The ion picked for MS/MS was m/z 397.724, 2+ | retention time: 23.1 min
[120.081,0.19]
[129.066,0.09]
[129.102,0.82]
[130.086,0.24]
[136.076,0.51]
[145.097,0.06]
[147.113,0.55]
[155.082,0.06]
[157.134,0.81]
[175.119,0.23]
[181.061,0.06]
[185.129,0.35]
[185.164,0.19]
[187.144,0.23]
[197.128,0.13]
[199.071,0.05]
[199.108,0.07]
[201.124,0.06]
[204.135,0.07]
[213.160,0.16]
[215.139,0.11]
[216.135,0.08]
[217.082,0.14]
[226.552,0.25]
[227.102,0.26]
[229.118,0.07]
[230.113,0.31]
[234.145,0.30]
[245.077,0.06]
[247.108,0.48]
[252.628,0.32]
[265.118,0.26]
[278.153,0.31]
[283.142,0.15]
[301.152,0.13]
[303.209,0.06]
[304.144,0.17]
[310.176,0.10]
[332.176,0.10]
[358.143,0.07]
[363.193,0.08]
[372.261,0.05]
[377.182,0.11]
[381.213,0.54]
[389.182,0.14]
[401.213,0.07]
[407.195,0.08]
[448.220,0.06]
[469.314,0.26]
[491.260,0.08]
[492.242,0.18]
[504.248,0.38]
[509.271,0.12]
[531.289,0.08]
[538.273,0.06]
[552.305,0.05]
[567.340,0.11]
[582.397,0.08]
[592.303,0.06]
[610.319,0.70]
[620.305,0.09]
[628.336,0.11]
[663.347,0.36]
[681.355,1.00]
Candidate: IATQFSK [0.99]
Modified residues: none
Formula: C36H59N9O11
Share of listed intensity explained: 54%
Source protein: 8-amino-7-ketopelargonate synthase (Ferpe_1636, H9UDV1)
Location: 335-341
Taxon: Fervidobacterium pennivorans
Observed mass: 793.433 Da
Fragment annotation:
imm F	120.081
y1-18	129.102
y1-17	130.086
y1	147.113
a2	157.134
b2	185.129
y2-18	216.135
internal TQ	230.113
y2	234.145
internal ATQ-18	283.142
internal ATQ	301.152
y6-18(2+)	332.176
internal TQF	377.182
y3	381.213
internal ATQF	448.220
y4-18	491.260
y4-17	492.242
y4	509.271
y5-18	592.303
y5	610.319
y6-18	663.347
y6	681.355

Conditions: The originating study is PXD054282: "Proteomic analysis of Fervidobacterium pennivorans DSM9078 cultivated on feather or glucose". The sample was taken from Fervidobacterium pennivorans DSM 9078. Sample details: strain: DSM 9078; genome: CP003260. Digest: trypsin. Instrument of acquisition: Orbitrap Exploris 480.